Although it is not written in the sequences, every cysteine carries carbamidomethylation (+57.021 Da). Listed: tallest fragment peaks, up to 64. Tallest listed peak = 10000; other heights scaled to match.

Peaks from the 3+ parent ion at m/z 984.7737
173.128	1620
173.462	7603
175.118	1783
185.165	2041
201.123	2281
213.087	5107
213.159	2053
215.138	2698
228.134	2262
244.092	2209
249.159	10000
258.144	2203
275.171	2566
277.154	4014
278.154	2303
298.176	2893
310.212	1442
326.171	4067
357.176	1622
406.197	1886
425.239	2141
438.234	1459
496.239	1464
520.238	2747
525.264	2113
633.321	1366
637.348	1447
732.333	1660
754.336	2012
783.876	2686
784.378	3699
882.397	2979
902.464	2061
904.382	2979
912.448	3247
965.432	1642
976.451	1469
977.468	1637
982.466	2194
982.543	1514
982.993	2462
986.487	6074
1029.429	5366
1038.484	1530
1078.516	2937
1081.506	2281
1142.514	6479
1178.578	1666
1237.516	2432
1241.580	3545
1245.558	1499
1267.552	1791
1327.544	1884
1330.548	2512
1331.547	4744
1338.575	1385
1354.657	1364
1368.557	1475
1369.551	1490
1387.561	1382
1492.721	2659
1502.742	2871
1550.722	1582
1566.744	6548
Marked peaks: 275.171 [y2+], 438.234 [y3+], 525.264 [y4+], 754.336 [y6+], 882.397 [y7+], 1029.429 [y8+], 1142.514 [y9+], 1241.580 [y10+], 1354.657 [y11+], 1566.744 [y13+], 783.876 [y13++], 215.138 [b2+], 732.333 [b7+], 904.382 [b9+], 258.144 [y2-NH3+], 965.432 [y8-CH4SO+], 1078.516 [y9-CH4SO+], 1502.742 [y13-CH4SO+], 298.176 [b3-H2O+], 1237.516 [b12-H2O+], 1368.557 [b13-H2O+], 244.092 [internal AGD], 326.171 [internal PDI], 425.239 [internal PDIV], 784.378 [y13++ isotope], 1369.551 [b13-H2O+ isotope]
Best match: LTTCANAGDYSTMPDIVLM[+15.9949]QDNSYQK, firm, 99%
Calculated mass: 2951.2987 Da; Mass error: +0.2 ppm; Intensity explained: 43%; Cleavages seen: 13 of 25; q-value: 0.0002; Order not fixed by the main ion series: L1-T2, T3-A7, G8-D9, Y10-M13, P14-D15, D21-N22, Q25-K26

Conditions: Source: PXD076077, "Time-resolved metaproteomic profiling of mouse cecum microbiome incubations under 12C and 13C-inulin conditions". Cecal microbial cells incubated anaerobically at 37 °C in 10-fold diluted Gifu medium with 4 g/l inulin or U-13C-inulin; proteins trypsin-digested; label-free DDA LC-MS/MS on Orbitrap Fusion. Cleavage enzyme: trypsin. Instrument: Orbitrap Fusion; fragmentation: HCD.